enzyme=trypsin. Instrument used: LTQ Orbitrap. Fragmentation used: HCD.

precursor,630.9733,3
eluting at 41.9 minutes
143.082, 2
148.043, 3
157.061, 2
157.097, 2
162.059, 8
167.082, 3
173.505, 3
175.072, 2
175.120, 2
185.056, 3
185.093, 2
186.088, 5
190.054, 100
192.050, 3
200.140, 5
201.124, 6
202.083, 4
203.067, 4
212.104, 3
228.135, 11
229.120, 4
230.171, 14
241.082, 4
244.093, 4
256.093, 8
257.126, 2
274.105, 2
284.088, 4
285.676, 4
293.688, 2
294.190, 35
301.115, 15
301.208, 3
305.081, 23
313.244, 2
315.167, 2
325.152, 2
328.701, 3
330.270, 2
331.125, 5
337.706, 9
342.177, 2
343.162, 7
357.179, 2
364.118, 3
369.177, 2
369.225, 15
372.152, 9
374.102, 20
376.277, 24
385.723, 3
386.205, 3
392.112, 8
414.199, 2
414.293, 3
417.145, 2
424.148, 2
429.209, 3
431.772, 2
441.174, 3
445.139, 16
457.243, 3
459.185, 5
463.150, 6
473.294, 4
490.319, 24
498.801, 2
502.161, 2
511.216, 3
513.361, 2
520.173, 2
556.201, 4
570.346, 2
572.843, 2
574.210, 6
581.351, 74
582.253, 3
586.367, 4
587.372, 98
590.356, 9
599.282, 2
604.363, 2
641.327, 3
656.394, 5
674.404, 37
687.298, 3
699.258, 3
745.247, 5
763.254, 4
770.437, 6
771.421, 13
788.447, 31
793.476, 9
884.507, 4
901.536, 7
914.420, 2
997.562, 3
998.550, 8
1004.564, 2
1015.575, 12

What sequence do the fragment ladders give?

Taking the precursor at m/z 630.9733 with its charge of 3+, we get a neutral mass of 1889.898 Da.

The y ladder begins at 19.018 (water plus a proton) and is read from the C-terminus:
y1 376.277: +357.259 = K(+229.16)
y2 490.319: +114.042 = N
y3 587.372: +97.053 = P
y4 674.404: +87.032 = S
y5 788.447: +114.043 = N
y6 901.536: +113.089 = L/I
y7 1015.575: +114.039 = N
MH+ - last y ion: 875.33 = a gap of unknown composition

Here is the b series, read from the N-terminus and starting from a proton (1.007):
b1 190.054: +189.047 = M(+15.99) with the terminal +42.01
b2 305.081: +115.027 = D
b3 392.112: +87.031 = S
b4 463.150: +71.038 = A
b5 520.173: +57.023 = G
b7 763.254: +243.081 = possibly D + Q, or E + N, or G + W (order not shown)

Across the two ladders, b 763.254 to the complement of y 1015.575: 113.08 = L/I

That gives (+42.01)-M(+15.99)DSAG[243.081]LNLNSPNK(+229.16); these steps do not settle the rest. Read L as L or I.

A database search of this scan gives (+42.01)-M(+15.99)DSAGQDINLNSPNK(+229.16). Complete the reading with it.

QD weighs 243.086, for the gap of 243.081.
Calculated mass 1889.899 Da; observed 1889.898 Da.

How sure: 0.99
Ion assignments: SP-CO internal = 157.097, a1 = 162.059, SP-H2O internal = 167.082, DS-CO internal = 175.072, DS-H2O internal = 185.056, SP internal = 185.093, GQ internal = 186.088, b1 = 190.054, IN-CO internal = 200.140, DI-CO internal = 201.124, NS internal = 202.083, DS internal = 203.067, PN internal = 212.104, IN internal = 228.135, DI internal = 229.120, whole tag = 230.171, b2-CH4SO = 241.082, QD internal = 244.093, DSA-H2O internal = 256.093, AGQ internal = 257.126, DSA internal = 274.105, y3-NH3++ = 285.676, y3++ = 294.190, GQD internal = 301.115, b2 = 305.081, LNS internal = 315.167, y4-H2O++ = 328.701, DSAG internal = 331.125, y4++ = 337.706, NLN internal = 342.177, DIN internal = 343.162, QDI internal = 357.179, a3 = 364.118, AGQD internal = 372.152, b3-H2O = 374.102, y1 = 376.277, y5-H2O++ = 385.723, b3 = 392.112, GQDI internal = 414.199, NLNS internal = 429.209, b4-H2O = 445.139, b4 = 463.150, y2-NH3 = 473.294, y2 = 490.319, b5-H2O = 502.161, b5 = 520.173, y3-NH3 = 570.346, y3 = 587.372, y4-H2O = 656.394, y4 = 674.404, b7-CH4SO = 699.258, b7-H2O = 745.247, b7 = 763.254, y5-H2O = 770.437, y5-NH3 = 771.421, y5 = 788.447, y6-NH3 = 884.507, y6 = 901.536, y7-H2O = 997.562, y7-NH3 = 998.550, y7 = 1015.575